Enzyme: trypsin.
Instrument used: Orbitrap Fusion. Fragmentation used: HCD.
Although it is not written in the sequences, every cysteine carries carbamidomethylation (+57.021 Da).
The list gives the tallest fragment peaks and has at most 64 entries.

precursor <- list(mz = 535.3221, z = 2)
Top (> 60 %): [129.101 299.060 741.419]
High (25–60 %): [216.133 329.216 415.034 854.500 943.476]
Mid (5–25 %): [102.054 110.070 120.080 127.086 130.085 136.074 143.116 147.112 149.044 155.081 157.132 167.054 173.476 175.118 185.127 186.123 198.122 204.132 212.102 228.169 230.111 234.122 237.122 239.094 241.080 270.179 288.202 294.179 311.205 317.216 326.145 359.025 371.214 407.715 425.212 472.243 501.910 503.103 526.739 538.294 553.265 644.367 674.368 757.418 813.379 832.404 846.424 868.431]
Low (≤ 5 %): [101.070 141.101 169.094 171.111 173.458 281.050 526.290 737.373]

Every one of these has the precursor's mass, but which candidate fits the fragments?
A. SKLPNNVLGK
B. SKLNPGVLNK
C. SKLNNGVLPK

SKLPNNVLGK, option A. Tally of matched b and y ions: 9 for A, 6 for B and 6 for C.

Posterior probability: 99%
Fragment annotation:
mz,ion
741.42,y_7
129.10,y_1-H2O
216.13,b_2
854.50,y_8
329.22,b_3
311.21,b_3-H2O
147.11,y_1
204.13,y_2
270.18,int VLG
425.21,int PNNV
538.29,int PNNVL
130.09,y_1-NH3
326.15,int PNN
317.22,y_3
198.12,b_2-H2O
186.12,y_2-H2O
644.37,y_6
371.21,y_7^2